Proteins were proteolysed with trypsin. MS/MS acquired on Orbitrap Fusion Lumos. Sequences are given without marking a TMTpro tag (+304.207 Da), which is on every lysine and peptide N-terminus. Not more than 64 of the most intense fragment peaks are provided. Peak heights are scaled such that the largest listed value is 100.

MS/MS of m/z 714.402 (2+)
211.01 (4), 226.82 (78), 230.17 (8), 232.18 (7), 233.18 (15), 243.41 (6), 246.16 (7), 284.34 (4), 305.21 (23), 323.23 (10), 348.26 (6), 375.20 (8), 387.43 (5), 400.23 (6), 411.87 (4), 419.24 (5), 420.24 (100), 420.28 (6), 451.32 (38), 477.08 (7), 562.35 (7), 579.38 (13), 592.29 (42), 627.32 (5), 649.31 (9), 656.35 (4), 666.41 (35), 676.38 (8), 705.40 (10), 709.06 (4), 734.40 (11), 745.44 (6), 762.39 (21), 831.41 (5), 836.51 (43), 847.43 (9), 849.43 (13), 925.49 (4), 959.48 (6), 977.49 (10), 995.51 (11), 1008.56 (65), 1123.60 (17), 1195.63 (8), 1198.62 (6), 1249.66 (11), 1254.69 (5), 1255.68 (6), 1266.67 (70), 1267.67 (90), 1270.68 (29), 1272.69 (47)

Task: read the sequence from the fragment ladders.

The precursor sits at m/z 714.402 with charge 2+, so the neutral mass is 1426.789 Da.

y ions, from the C-terminus, starting at water plus a proton (19.018):
y1 451.32: +432.30 = K(+304.21)
y2 579.38: +128.06 = Q
y3 666.41: +87.03 = S
y5 836.51: +170.10 = tentatively A + V, or G + L/I, order unknown
y7 1008.56: +172.05 = tentatively D + G, order unknown
Intact peptide (MH+) less the final y ion: 419.24 = possibly D, after taking off the terminal +304.21

b fragments, read from the N-terminus, starting with one proton (1.007):
b1 420.24: +419.23 = possibly D, after taking off the terminal +304.21
b3 592.29: +172.05 = tentatively D + G, order unknown
b4 649.31: +57.02 = G
b5 762.39: +113.08 = L/I
b6 849.43: +87.04 = S
b7 977.49: +128.06 = Q
Last b ion to MH+ minus water: 432.30 = K(+304.21)

Combined: (419.23 Da)(172.05 Da)GLSQK. These steps give only the mass of each gap. Mass does not tell L from I, so L stands for either.

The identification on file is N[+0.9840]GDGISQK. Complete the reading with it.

[+304.2071]-N[+0.9840] accounts for the 419.23 gap (calc. 419.234).
GD accounts for the 172.05 gap (calc. 172.048).
Peptide mass: 1426.791 Da (calculated).

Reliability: fairly high, 85%
Not ruled out: N[+0.9840]GDGLSQK (very low, 15%)
Ions assigned (best match): y1 = 451.32, y2 = 579.38, y3 = 666.41, y5 = 836.51, y7 = 1008.56, b1 = 420.24, b3 = 592.29, b4 = 649.31, b5 = 762.39, b6 = 849.43, b7 = 977.49, y2-NH3 = 562.35, b6-H2O = 831.41, b7-H2O = 959.48, a5 = 734.40, parent-H2O^2+ = 705.40, tag ion = 305.21